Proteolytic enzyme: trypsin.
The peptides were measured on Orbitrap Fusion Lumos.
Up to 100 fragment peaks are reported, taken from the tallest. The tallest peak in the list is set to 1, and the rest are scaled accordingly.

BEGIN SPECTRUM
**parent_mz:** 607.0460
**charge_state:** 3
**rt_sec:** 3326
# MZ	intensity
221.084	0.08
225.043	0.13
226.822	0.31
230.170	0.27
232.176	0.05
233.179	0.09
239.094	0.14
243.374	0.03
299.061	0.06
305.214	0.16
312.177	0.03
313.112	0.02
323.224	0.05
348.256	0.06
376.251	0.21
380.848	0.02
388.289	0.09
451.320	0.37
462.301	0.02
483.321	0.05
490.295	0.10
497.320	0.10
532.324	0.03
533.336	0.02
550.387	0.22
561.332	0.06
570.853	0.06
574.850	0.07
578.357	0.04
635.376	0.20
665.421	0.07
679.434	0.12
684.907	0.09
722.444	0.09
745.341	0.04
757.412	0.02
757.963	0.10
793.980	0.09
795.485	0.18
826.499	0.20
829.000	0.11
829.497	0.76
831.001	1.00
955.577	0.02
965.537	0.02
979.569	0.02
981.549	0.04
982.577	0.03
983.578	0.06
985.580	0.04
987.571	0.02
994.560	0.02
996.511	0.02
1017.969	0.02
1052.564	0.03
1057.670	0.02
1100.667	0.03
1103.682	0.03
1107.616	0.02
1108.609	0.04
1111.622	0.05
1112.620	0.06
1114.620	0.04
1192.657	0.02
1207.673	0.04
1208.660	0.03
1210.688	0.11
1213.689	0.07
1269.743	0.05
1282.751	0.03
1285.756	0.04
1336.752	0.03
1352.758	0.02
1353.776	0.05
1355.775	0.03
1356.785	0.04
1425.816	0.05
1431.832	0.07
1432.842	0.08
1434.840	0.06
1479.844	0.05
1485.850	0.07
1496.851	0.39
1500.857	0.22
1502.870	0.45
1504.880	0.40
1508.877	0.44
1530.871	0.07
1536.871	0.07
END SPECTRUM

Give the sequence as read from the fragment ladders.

Charge 3+ and m/z 607.0460 put the neutral mass of the precursor at 1818.116 Da.

The y ladder begins at 19.018 (water plus a proton) and is read from the C-terminus:
y1 451.320: +432.302 = K(+304.21)
y2 550.387: +99.067 = V
y3 679.434: +129.047 = E
y4 826.499: +147.065 = F
Spacing between the final y ion and MH+: 992.62 = unidentified residues

We read the b series from the N-terminus, starting from a proton (1.007):
b1 376.251: +375.244 = A with the terminal +304.21
b2 490.295: +114.044 = N
b3 561.332: +71.037 = A
b? 1269.743: +708.411 = unidentified residues
Last b ion to MH+ minus water: 531.37 = possibly K(+304.21) + V (order not shown)

Across the two ladders, b 561.332 to the complement of y 826.499: 432.30 = K(+304.21)

The matched peptide is [+304.2071]-ANAK[+304.2071]FEVK[+304.2071], calculated mass 1818.119 Da.

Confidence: 0.99
Explained peaks: 305.21: whole tag, 348.26: a1, 376.25: b1, 451.32: y1, 462.30: a2, 490.30: b2, 497.32: b4^2, 533.34: a3, 550.39: y2, 561.33: b3, 570.85: b5^2, 635.38: b6^2, 665.42: y6^2, 679.43: y3, 684.91: b7^2, 722.44: y7^2, 826.50: y4, 1269.74: b6